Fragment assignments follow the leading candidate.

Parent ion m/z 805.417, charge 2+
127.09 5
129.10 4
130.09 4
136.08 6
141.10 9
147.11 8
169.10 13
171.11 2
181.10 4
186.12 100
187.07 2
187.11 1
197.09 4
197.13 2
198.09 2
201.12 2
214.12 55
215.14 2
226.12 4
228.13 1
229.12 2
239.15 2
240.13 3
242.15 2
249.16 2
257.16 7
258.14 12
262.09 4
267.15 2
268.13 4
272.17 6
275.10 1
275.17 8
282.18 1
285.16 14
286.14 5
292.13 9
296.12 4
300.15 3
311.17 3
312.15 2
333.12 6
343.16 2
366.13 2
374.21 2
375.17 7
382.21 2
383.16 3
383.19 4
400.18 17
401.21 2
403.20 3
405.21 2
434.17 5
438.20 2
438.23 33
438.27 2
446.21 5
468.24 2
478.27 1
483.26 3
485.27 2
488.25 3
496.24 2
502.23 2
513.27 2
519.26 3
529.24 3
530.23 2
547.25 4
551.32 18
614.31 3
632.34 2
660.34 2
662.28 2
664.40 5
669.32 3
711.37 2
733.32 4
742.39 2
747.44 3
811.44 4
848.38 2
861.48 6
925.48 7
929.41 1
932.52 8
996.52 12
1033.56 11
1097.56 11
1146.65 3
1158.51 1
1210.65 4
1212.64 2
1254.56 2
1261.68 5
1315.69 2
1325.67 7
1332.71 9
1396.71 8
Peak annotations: 147.11 -> y1 +K, 275.17 -> y2 +Q, 438.23 -> y3 +Y, 551.32 -> y4 +I, 664.40 -> y5 +I, 811.44 -> y6 +M(ox), 925.48 -> y7 +N, 996.52 -> y8 +A, 1097.56 -> y9 +T, 1210.65 -> y10 +L, 1325.67 -> y11 +D, 1396.71 -> y12 +A, 214.12 -> b2 +NV, 285.16 -> b3 +A, 400.18 -> b4 +D, 513.27 -> b5 +L, 614.31 -> b6 +T, 129.10 -> y1-H2O, 130.09 -> y1-NH3, 258.14 -> y2-NH3, 747.44 -> y6-CH4SO, 861.48 -> y7-CH4SO, 932.52 -> y8-CH4SO, 1033.56 -> y9-CH4SO, 1146.65 -> y10-CH4SO, 1261.68 -> y11-CH4SO, 1332.71 -> y12-CH4SO, 197.09 -> b2-NH3, 267.15 -> b3-H2O, 268.13 -> b3-NH3, 383.16 -> b4-NH3, 496.24 -> b5-NH3, 929.41 -> b9-NH3, 186.12 -> a2, 257.16 -> a3, 485.27 -> a5, 171.11 -> VA internal, 187.07 -> AD internal, 197.13 -> LT-H2O internal, 201.12 -> DL-CO internal, 215.14 -> LT internal, 229.12 -> DL internal, 262.09 -> NM(ox) internal, 286.14 -> VAD internal, 292.13 -> YQ internal, 300.15 -> ADL internal, 333.12 -> ANM(ox) internal, 374.21 -> M(ox)II internal, 375.17 -> NM(ox)I internal, 405.21 -> IYQ internal, 434.17 -> TANM(ox) internal, 446.21 -> ANM(ox)I internal, 488.25 -> NM(ox)II internal, 136.08 -> immonium Y
First choice: NVADLTANM(ox)IIYQK
Probability: 0.99
Could also be: nothing close
Mods: oxidation on M9 | Molecular formula: C70H116N18O23S | Intensity explained: 79% | Cleavages seen: 12 of 13 | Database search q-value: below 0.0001 | Precursor neutral mass: 1608.819 Da | Order not shown by the fragments: N1-V2

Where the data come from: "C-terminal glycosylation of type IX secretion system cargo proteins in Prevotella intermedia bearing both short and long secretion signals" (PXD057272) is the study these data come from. The biological source of the sample is Prevotella intermedia ATCC 25611 = DSM 20706. Proteins were proteolysed with trypsin. These spectra were measured on Orbitrap Fusion Lumos.